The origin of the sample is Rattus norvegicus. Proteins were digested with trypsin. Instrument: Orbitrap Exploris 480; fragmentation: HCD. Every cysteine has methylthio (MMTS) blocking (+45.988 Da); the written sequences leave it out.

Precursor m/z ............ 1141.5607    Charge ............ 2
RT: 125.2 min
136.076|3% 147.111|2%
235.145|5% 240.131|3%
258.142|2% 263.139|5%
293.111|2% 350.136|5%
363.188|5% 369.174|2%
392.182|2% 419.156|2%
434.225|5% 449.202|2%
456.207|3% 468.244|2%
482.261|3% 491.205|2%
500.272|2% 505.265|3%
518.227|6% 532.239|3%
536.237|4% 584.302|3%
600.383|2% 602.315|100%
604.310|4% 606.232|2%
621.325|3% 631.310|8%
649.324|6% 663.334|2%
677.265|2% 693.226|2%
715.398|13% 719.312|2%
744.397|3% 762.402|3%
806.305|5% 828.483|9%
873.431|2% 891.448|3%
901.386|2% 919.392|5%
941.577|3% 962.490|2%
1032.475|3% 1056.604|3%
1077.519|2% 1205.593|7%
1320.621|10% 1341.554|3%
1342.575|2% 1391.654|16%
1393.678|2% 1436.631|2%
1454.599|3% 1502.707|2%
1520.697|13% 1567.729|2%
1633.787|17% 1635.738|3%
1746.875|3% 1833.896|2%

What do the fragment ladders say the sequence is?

The precursor is at m/z 1141.5607, its charge is 2+, and its neutral mass is 2281.107 Da.

The y series goes from the C-terminus, and its starting value is water plus a proton (19.018):
y1 147.111: +128.093 = K
y3 363.188: +216.077 = a gap that may be D + T, or E + S (this step gives no order)
y4 434.225: +71.037 = A
y5 505.265: +71.040 = A
y6 602.315: +97.050 = P
y7 715.398: +113.083 = L/I
y8 828.483: +113.085 = L/I
y9 941.577: +113.094 = L/I
y10 1056.604: +115.027 = D
y11 1205.593: +148.989 = C(+45.99)
y12 1320.621: +115.028 = D
y13 1391.654: +71.033 = A
y14 1520.697: +129.043 = E
y15 1633.787: +113.090 = L/I
y16 1746.875: +113.088 = L/I
y17 1833.896: +87.021 = S
Gap from the last y ion to MH+: 448.22 = a gap, not read here

From a start of one proton (1.007), the b ions read from the N-terminal end:
b2 263.139: +262.132 = a gap that may be V + Y (this step gives no order)
b3 392.182: +129.043 = E
b4 449.202: +57.020 = G
b5 536.237: +87.035 = S
b6 649.324: +113.087 = L/I
b7 762.402: +113.078 = L/I
b8 891.448: +129.046 = E
b9 962.490: +71.042 = A
b10 1077.519: +115.029 = D
b12 1341.554: +264.035 = a gap that may be C(+45.99) + D (this step gives no order)
b14 1567.729: +226.175 = a gap consistent with L/I + L/I

What the steps support is {262.132}EGSLLEADCDLLLPAA{216.077}K; they leave the rest open. Read L as L or I.

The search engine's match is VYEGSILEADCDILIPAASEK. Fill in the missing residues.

262.132: VY, 262.132 by calculation
216.077: SE, 216.075 by calculation
The peptide's calculated mass is 2281.086 Da.

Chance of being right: 90%
Annotation: y1 (147.11); y3 (363.19); y4 (434.23); y5 (505.27); y6 (602.32); y7 (715.40); y8 (828.48); y9 (941.58); y10 (1056.60); y11 (1205.59); y12 (1320.62); y13 (1391.65); y14 (1520.70); y15 (1633.79); y16 (1746.88); y17 (1833.90); b2 (263.14); b3 (392.18); b4 (449.20); b5 (536.24); b6 (649.32); b7 (762.40); b8 (891.45); b9 (962.49); b10 (1077.52); b12 (1341.55); b13 (1454.60); b14 (1567.73); y2-H2O (258.14); y6-H2O (584.30); y14-H2O (1502.71); b5-H2O (518.23); b6-H2O (631.31); b7-H2O (744.40); b8-H2O (873.43); b13-H2O (1436.63); a2 (235.15); a6 (621.33); int. YEG (350.14); int. PAASE (456.21); imm Y (136.08)